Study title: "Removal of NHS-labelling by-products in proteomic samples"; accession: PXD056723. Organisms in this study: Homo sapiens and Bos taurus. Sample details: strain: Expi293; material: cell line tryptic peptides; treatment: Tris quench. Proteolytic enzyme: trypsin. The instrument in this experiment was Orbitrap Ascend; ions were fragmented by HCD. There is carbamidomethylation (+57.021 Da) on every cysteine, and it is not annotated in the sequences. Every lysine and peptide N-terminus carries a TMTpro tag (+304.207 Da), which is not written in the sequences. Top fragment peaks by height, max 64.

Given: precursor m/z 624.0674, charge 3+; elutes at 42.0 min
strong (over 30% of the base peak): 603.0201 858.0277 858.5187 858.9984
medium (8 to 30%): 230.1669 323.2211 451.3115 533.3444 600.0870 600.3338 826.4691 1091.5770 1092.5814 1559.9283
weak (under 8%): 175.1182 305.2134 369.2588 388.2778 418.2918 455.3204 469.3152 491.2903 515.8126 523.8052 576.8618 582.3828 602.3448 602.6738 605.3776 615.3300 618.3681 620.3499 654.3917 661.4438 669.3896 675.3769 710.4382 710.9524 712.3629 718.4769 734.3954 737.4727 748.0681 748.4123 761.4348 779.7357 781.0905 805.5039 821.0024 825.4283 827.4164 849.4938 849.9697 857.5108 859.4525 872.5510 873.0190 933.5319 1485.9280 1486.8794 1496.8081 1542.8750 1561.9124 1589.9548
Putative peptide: KSIQSGPLK (0.90)
PTMs: only the fixed ones
Calculated monoisotopic mass: 1869.1869 Da
Mass error: -3.5 ppm
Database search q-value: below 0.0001
Protein match: MICOS complex subunit MIC60 (IMMT, Q16891)
Residues: 102-110
Taxon: Homo sapiens
Fragment annotation: whole tag = 305.2134 | b1++ = 369.2588 | y1+ = 451.3115 | b3++ = 469.3152 | b4++ = 533.3444 | b5++ = 576.8618 | b6++ = 605.3776 | y3+ = 661.4438 | b8++ = 710.4382 | y4+ = 718.4769 | y5+ = 805.5039